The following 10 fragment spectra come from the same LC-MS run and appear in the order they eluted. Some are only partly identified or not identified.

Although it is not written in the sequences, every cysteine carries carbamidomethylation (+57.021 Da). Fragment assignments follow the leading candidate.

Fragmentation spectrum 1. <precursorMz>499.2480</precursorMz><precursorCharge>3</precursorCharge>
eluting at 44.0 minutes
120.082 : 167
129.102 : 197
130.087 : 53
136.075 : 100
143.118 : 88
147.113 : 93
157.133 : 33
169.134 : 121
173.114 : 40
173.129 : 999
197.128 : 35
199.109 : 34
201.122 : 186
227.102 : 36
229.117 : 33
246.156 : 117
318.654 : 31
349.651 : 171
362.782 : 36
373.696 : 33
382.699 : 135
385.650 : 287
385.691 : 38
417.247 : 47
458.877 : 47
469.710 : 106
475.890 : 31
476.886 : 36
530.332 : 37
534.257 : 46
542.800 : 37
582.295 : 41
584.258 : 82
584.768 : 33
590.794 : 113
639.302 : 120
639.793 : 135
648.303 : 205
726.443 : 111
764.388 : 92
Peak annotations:
y1: 147.113
y4: 417.247
y5: 530.332
y7: 726.443
y10(2+): 534.257
y11(2+): 590.794
y12(2+): 648.303
b2: 201.122
y1-H2O: 129.102
y1-NH3: 130.087
y11-NH3(2+): 582.295
y12-H2O(2+): 639.302
y12-NH3(2+): 639.793
a2: 173.129
PV-CO internal: 169.134
PV internal: 197.128
LD internal: 229.117
ID: SLDLSTDPVLAAQK, carrying a calcium ion in place of two protons (+37.947 Da) at an undetermined site (90%)

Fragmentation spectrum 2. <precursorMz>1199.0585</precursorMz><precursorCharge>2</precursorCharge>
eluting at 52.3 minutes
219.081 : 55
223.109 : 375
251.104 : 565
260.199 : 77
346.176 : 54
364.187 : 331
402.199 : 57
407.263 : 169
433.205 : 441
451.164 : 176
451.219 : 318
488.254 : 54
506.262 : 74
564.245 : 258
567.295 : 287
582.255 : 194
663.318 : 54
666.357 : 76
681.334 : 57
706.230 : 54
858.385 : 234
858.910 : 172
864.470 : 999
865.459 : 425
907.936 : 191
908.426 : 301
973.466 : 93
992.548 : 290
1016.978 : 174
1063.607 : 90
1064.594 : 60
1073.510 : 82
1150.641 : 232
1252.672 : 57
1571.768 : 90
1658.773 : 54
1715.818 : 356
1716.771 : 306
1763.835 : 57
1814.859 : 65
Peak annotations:
y2: 260.199
y3: 407.263
y4: 567.295
y5: 666.357
y7: 864.470
y8: 992.548
y9: 1063.607
y10: 1150.641
y13: 1571.768
y14: 1658.773
y15: 1715.818
y15(2+): 858.385
y16: 1814.859
y16(2+): 907.936
y17(2+): 973.466
y18(2+): 1016.978
y19(2+): 1073.510
b2: 251.104
b3: 364.187
b4: 451.219
b5: 582.255
b6: 681.334
b3-H2O: 346.176
b4-H2O: 433.205
b5-H2O: 564.245
b6-H2O: 663.318
a2: 223.109
SM internal: 219.081
ID: SYLSMVGSCCTSAKPTVCFLK with an M+1 precursor (99%)
Formula: C102H166N26O32S4
Backbone bonds with an ion: 15 of 20
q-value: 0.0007

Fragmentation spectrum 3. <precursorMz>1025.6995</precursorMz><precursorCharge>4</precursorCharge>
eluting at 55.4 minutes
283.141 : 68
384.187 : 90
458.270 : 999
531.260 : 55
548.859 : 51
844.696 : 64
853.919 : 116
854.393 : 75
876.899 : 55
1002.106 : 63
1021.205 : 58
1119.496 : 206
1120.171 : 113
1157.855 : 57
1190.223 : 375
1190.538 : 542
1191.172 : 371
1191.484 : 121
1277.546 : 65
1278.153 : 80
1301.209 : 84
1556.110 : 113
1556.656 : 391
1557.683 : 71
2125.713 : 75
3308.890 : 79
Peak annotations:
y4: 458.270
y14(2+): 853.919
y32(3+): 1277.546
y33(3+): 1301.209
b4: 384.187
b5: 531.260
p-H2O(4+): 1021.205
PAN internal: 283.141
ID: TPANFPDAGLEMN(deam)YCRNPDNDQRGPWCFTTDPSVR (20%) or TPANFPDAGLEMNYCRN(deam)PDNDQRGPWCFTTDPSVR (15%) or TPANFPDAGLEMNYCRNPDN(deam)DQRGPWCFTTDPSVR (15%) or TPANFPDAGLEMNYCRNPDNDQRGPWCFTTDPSVR with an M+1 precursor (5%) or none of these (45%)

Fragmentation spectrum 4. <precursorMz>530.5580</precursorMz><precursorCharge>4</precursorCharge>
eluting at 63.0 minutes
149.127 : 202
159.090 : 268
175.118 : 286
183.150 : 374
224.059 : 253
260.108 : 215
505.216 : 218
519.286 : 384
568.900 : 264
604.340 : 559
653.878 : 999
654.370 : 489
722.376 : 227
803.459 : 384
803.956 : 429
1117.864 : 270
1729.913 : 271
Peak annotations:
y1: 175.118
y8(2+): 519.286
y10(2+): 604.340
y11(2+): 653.878
y14(2+): 803.459
y14(2+) 13C: 803.956
ID: MGLPISLVVAVNRNDIIHR with an M+2 precursor (90%)
Formula: C93H161N29O25S
Backbone bonds with an ion: 5 of 18
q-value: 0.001

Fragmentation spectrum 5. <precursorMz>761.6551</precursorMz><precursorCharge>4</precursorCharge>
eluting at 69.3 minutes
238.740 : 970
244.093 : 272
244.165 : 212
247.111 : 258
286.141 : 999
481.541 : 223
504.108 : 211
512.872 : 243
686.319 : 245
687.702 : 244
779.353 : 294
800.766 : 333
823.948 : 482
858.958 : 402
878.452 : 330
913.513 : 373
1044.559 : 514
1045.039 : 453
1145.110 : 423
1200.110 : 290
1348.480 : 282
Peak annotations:
y16(2+): 858.958
y19(2+): 1044.559
b3: 286.141
y22-NH3(2+): 1200.110
ID: VADVLEQSLEELAQAESKDQGKTLTLAR with an M+1 precursor (55%) or none of these (45%)

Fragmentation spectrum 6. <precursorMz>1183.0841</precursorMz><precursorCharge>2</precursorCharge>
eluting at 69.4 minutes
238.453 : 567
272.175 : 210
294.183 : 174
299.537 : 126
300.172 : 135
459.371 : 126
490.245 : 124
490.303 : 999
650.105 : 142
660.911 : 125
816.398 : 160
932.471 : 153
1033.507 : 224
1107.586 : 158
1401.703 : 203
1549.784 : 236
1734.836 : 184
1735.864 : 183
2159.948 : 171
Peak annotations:
y2: 294.183
y4: 490.303
y10: 1107.586
y12: 1401.703
y14: 1734.836
b2: 300.172
b6: 816.398
a2: 272.175
AFRD internal: 490.245
ID: WLSDKWFYMGAAFRDPVFK with an M+1 precursor (90%)
Formula: C116H158N26O26S
Backbone bonds with an ion: 7 of 18
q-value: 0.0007

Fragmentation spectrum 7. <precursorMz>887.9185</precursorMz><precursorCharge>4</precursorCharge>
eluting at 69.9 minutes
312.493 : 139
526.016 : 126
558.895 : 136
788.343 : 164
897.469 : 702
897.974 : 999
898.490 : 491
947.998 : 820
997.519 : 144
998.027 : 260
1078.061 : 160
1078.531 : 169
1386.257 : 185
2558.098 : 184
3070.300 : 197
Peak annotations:
y15(2+): 897.469
y16(2+): 947.998
y17(2+): 997.519
b6: 788.343
y15(2+) 13C: 897.974
y17(2+) 13C: 998.027
ID: AEWCQIFDGTDACVTPVLTLEEALHHQHNR with an M+1 precursor (60%) or none of these (40%)

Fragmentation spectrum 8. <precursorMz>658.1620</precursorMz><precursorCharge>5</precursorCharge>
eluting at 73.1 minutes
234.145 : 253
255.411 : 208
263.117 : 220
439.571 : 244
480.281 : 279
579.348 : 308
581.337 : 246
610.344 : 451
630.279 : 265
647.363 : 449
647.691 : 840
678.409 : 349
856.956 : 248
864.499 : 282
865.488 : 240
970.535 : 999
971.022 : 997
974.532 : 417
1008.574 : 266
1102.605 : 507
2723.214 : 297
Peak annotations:
y2: 234.145
y4: 480.281
y5: 579.348
y6: 678.409
b16(2+): 970.535
b16(3+): 647.363
ID: VRVSVEIEKPREELFQLFGYGEVVFVSK with an M+3 precursor (60%) or none of these (40%)

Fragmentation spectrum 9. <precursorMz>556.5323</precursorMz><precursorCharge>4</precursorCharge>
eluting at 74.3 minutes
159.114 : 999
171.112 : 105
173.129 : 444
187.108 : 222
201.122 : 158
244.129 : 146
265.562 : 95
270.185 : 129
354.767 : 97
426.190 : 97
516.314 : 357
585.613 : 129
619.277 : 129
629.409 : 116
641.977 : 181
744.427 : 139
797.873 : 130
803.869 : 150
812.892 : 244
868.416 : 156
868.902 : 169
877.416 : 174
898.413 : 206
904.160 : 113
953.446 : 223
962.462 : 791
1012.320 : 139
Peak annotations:
y5: 516.314
y6: 629.409
y7: 744.427
y14(2+): 812.892
y15(2+): 877.416
y17(2+): 962.462
y17(3+): 641.977
b2: 201.122
b11(2+): 619.277
b14(2+): 797.873
y15-H2O(2+): 868.416
y15-NH3(2+): 868.902
y17-H2O(2+): 953.446
a2: 173.129
SV-CO internal: 159.114
GL internal: 171.112
SV internal: 187.108
KD internal: 244.129
ID: LSVGLEDEKDLLEDLGQALK with a calcium ion in place of two protons (+37.947 Da) (unlocalised) (40%) or none of these (60%)

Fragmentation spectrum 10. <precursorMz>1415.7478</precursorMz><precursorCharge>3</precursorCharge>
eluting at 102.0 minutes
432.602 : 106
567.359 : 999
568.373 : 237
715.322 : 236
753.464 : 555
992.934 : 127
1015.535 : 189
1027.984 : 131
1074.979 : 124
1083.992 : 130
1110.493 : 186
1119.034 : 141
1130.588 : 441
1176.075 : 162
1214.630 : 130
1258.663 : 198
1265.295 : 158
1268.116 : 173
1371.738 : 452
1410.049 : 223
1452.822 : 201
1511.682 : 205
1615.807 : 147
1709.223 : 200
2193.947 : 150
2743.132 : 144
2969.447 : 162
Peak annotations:
y5: 567.359
y7: 753.464
y10: 1130.588
y11: 1258.663
b5: 715.322
b18(2+): 1083.992
b22(2+): 1268.116
b18-H2O(2+): 1074.979
b19-H2O(2+): 1110.493
p-NH3(3+): 1410.049
ID: NRWEEPGQQLYN(deam)VEATSYALLALLLLKDFDSVPPVVR (35%) or NRWEEPGQ(deam)QLYNVEATSYALLALLLLKDFDSVPPVVR (10%) or NRWEEPGQQ(deam)LYNVEATSYALLALLLLKDFDSVPPVVR (10%) or none of these (45%)

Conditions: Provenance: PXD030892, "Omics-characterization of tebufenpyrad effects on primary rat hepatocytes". Source organism: Rattus norvegicus. The sample: treatment: vehicle (DMSO); dose: 0 µM (1% DMSO); time: 24 h. The protein sample was treated with trypsin for digestion. Spectra were acquired on Q Exactive.